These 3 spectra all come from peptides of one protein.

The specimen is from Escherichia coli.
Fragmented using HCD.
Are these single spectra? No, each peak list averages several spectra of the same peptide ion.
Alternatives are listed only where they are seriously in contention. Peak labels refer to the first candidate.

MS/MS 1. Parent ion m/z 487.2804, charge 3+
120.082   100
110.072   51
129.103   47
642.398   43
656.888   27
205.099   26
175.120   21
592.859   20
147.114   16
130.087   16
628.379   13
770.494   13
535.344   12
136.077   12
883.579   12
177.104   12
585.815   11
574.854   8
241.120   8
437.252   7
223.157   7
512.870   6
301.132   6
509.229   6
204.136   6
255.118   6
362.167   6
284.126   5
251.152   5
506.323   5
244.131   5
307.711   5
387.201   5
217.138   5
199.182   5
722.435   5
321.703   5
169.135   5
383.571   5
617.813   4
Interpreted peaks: 120.082 [immonium F]; 175.120 [y1+]; 177.104 [a2+]; 205.099 [b2+]; 321.703 [y5++]; 535.344 [y9++]; 592.859 [y10++]; 628.379 [y11++]; 642.398 [y5+]; 656.888 [y12++]; 770.494 [y6+]; 883.579 [y7+]
Candidate: FGAN[Deamidated]SVLKPEIKR
Reliability: firm
Also possible: none

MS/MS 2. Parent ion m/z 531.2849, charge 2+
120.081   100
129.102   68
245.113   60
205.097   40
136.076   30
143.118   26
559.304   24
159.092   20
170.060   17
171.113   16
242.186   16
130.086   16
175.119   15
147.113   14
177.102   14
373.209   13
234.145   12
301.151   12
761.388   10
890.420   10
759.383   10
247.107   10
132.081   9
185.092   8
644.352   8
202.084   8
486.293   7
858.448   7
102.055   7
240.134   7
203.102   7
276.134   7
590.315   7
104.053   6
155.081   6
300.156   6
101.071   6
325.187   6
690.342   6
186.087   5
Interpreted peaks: 102.055 [immonium E]; 120.081 [immonium F]; 177.102 [a2+]; 205.097 [b2+]; 245.113 [y2+]; 276.134 [b3+]; 301.151 [internal-NSV]; 373.209 [y3+]; 486.293 [y4+]
Candidate: FGANSVLKPE
Reliability: firm
Also possible: none

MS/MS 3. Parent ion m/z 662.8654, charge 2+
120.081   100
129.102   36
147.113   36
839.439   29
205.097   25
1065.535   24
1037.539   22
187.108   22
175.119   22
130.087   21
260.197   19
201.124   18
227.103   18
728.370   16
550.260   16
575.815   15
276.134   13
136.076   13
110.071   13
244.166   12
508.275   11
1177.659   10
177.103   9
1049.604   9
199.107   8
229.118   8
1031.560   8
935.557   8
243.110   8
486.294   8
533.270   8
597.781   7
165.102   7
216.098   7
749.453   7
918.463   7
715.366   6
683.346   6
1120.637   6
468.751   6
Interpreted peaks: 120.081 [immonium F]; 129.102 [y1-H2O+]; 130.087 [y1-NH3+]; 147.113 [y1+]; 177.103 [a2+]; 187.108 [internal-SV]; 205.097 [b2+]; 243.110 [internal-GAN]; 260.197 [y2+]; 276.134 [b3+]; 508.275 [y4+]; 533.270 [b10++]; 749.453 [y6+]; 935.557 [y8+]; 1037.539 [a10+]; 1049.604 [y9+]; 1065.535 [b10+]; 1120.637 [y10+]; 1177.659 [y11+]
Candidate: FGANSVLKPEIK with a sodium ion in place of a proton (+21.982 Da) (unlocalised)
Reliability: firm
Also possible: none

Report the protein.
Aerobic glycerol-3-phosphate dehydrogenase (glpD, P13035).

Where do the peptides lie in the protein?
FGANSVLKPE (125-134), FGANSVLKPEIK (125-136), FGANSVLKPEIKR (125-137).

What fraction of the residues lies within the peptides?
Out of 501 residues, 13; that is 3%.